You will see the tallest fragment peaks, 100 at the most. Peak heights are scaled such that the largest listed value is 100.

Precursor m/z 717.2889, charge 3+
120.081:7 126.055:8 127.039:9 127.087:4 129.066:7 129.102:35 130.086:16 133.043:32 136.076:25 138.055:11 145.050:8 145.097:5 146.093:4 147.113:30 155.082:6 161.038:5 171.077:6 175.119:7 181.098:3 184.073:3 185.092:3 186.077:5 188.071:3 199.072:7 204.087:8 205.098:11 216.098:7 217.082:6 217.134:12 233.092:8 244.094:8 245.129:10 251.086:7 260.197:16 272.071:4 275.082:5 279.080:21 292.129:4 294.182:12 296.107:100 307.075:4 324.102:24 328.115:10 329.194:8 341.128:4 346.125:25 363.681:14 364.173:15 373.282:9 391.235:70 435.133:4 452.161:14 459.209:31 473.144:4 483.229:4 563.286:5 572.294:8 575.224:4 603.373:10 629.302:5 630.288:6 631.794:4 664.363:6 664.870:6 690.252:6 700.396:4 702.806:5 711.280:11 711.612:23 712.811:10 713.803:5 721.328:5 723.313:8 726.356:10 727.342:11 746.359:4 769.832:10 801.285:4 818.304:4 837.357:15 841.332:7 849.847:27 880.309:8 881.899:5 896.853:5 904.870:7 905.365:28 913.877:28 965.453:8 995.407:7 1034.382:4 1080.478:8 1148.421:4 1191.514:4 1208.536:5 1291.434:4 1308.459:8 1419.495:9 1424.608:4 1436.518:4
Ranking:
- C(+57.02)YQC(+57.02)NSEQDKNC(+57.02)GDPFK: 99%
PTMs: carbamidomethylation on C1, carbamidomethylation on C4 and carbamidomethylation on C12 | Explained intensity: 60% | Cleavages seen: 14 of 16 | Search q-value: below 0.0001 | Organism: Bombyx mori | Observed mass: 2148.845 Da | Order not shown by the fragments: S6-E7, G13-D14
Peaks accounted for: F immonium 120.081, y1-H2O 129.102, y1-NH3 130.086, a1 133.043, Y immonium 136.076, y1 147.113, int. SE-H2O 199.072, int. QD-CO 216.098, int. SE 217.082, int. PF-CO 217.134, int. QD 244.094, int. PF 245.129, int. C(+57.02)N 275.082, int. YQ 292.129, y2 294.182, a2 296.107, b2 324.102, y3 391.235, b3-NH3 435.133, b3 452.161, y8++ 483.229, y5 563.286, parent-H2O+++ 711.280, parent-NH3+++ 711.612, y12++ 712.811, y6 723.313, y13++ 769.832, y7 837.357, y14-NH3++ 841.332, y14++ 849.847, b14++ 880.309, y15-H2O++ 904.870, y15-NH3++ 905.365, y15++ 913.877, y8 965.453, y16++ 995.407, y9 1080.478, y10-NH3 1191.514, y10 1208.536, y12 1424.608

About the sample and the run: Derived from Bombyx mori. The sample: extract: HILIC glycopeptide enrichment, trypsin in-solution digest. Enzyme: trypsin. Spectra from Q Exactive HF, fragmentation method HCD.